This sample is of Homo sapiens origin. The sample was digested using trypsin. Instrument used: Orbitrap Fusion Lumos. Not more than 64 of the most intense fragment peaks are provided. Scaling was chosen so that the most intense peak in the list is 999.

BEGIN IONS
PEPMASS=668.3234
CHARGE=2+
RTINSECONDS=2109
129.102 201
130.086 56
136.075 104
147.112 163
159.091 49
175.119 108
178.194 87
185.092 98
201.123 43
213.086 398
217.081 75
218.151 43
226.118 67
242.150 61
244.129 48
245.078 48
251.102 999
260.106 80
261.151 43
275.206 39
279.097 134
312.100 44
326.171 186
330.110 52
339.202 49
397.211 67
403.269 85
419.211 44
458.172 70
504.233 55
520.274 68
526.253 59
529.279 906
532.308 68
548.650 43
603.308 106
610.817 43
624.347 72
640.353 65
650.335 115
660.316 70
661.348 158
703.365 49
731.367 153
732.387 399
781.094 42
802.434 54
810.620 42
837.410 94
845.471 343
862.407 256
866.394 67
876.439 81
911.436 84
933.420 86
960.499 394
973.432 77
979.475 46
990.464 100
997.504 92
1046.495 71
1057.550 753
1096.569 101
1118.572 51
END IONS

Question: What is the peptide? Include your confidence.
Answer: DYPDLAEEAGKK
Confidence in the match: secure

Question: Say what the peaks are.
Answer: [(129.102, "y1-H2O"), (130.086, "y1-NH3"), (136.075, "immonium Y"), (147.112, "y1"), (185.092, "PD-CO internal"), (213.086, "PD internal"), (251.102, "a2"), (275.206, "y2"), (279.097, "b2"), (326.171, "PDL internal"), (403.269, "y4"), (520.274, "y10-H2O^2"), (526.253, "PDLAE internal"), (529.279, "y10^2"), (532.308, "y5"), (661.348, "y6"), (732.387, "y7"), (845.471, "y8"), (960.499, "y9"), (1057.550, "y10")]
Further peaks fit a co-eluting peptide: ESMQMQVEAER, 2+, precursor 669.29. Ions: y1 175.119, b2 217.081, y5 603.308, y6 731.367, y7 862.407, y8 990.464